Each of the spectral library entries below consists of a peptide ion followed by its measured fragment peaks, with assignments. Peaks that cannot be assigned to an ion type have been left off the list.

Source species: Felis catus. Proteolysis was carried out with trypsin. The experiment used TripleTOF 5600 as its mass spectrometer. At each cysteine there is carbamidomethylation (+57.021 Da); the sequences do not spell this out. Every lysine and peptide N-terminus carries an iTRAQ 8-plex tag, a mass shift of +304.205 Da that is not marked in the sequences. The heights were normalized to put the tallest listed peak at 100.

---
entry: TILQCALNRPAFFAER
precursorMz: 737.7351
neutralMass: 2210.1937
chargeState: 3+
mz: [175.120,837.432,406.257,519.336,954.518,1805.928,845.474,838.424,158.091,1692.866,316.165,1090.542,632.426,1434.682,1579.782,760.481,740.382,1203.639,820.390,976.488,726.350,358.176,491.348]
i: [100,67,39,31,30,29,26,24,23,22,21,20,18,16,16,13,12,12,11,10,10,9,9]
ann: ["y1+","y7+","b1+","b2+","b14++","y15+","b12++","y14-NH3++","y1-NH3+","y14+","internal PAF","y9-NH3+","b3+","y12-NH3+","y13+","b4+","y6+","y10-NH3+","y7-NH3+","y8-NH3+","y12++","y3-NH3+","a2+"]
Probability correct: 0.99